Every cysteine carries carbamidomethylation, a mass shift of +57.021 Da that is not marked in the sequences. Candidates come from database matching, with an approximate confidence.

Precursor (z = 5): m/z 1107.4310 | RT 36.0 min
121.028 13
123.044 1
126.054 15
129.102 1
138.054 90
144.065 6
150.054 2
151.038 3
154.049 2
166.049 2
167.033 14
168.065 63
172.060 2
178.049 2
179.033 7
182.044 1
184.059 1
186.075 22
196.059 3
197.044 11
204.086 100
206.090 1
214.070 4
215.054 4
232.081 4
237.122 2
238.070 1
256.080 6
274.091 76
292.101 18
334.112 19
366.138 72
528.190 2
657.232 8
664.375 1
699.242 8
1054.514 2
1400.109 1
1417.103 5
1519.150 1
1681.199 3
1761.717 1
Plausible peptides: unassigned
Neutral mass: 5532.119 Da

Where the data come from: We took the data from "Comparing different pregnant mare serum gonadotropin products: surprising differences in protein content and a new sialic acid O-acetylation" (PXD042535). Sample: Equus caballus. The sample: material: pregnant mare serum gonadotropin product; product: company B. For digestion, trypsin was used. Instrument of acquisition: Q Exactive.